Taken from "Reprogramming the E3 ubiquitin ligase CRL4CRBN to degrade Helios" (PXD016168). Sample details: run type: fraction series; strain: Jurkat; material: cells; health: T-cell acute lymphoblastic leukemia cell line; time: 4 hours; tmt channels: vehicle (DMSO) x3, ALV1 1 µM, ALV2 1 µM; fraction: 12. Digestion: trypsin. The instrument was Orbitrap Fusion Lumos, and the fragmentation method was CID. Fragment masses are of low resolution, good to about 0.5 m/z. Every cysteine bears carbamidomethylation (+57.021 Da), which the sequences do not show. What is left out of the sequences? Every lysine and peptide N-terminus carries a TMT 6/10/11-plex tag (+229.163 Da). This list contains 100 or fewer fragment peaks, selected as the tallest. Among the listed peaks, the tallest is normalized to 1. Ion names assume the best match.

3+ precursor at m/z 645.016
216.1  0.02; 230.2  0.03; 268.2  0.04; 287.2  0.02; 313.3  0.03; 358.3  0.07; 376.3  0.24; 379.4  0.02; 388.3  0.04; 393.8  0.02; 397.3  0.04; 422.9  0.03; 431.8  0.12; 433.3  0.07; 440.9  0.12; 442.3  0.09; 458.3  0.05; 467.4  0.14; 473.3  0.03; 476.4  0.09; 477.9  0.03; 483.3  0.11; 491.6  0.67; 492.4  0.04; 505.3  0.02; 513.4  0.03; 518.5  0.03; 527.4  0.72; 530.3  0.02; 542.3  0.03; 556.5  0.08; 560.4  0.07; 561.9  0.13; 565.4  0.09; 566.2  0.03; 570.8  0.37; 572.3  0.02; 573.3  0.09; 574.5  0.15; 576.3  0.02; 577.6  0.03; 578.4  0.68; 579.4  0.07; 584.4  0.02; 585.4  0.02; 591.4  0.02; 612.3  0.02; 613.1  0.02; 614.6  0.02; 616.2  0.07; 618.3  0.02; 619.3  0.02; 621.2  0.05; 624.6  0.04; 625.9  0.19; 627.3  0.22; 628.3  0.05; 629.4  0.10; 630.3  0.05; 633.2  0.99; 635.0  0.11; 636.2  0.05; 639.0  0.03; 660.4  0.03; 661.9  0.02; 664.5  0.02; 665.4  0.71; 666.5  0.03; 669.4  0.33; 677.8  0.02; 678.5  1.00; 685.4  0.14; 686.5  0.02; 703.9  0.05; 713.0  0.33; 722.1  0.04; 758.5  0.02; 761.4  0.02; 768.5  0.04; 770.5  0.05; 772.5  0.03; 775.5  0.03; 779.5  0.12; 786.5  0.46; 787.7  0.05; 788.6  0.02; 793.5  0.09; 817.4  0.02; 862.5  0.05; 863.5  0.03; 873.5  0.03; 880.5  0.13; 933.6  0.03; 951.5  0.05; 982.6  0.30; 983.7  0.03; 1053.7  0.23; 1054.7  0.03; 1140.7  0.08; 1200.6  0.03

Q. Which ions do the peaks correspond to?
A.
| m/z | ion |
|---|---|
| 376.3 | y1 |
| 578.4 | y3 |
| 665.4 | y4 |
| 793.5 | y5 |
| 880.5 | y6 |
| 440.9 | y6++ |
| 951.5 | y7 |
| 476.4 | y7++ |
| 574.5 | y9++ |
| 358.3 | b1 |
| 556.5 | b3 |
| 685.4 | b4 |
| 786.5 | b5 |
| 442.3 | b6++ |
| 982.6 | b7 |
| 1053.7 | b8 |
| 527.4 | b8++ |
| 1140.7 | b9 |
| 570.8 | b9++ |
| 635.0 | b10++ |
| 678.5 | b11++ |
| 722.1 | b12++ |
| 473.3 | y2-H2O |
| 560.4 | y3-H2O |
| 775.5 | y5-H2O |
| 862.5 | y6-H2O |
| 933.6 | y7-H2O |
| 467.4 | y7-H2O++ |
| 565.4 | y9-H2O++ |
| 768.5 | b5-H2O |
| 561.9 | b9-H2O++ |
| 625.9 | b10-H2O++ |
| 669.4 | b11-H2O++ |
| 713.0 | b12-H2O++ |
| 491.6 | b7++ or y2 |
| 779.5 | b13++ or y13-H2O++ |
| 579.4 | y3 iso1 |
| 666.5 | y4 iso1 |
| 686.5 | b4 iso1 |
| 787.7 | b5 iso1 |
| 983.7 | b7 iso1 |
| 1054.7 | b8 iso1 |

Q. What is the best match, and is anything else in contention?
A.
1) QPTETPVASQSSDK, 0.99

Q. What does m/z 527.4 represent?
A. It is b8++ at m/z 527.4: the first 8 residues (QPTETPVA), charge 2+.

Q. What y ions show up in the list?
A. y1, y3, y4, y5, y6, y7 and y9.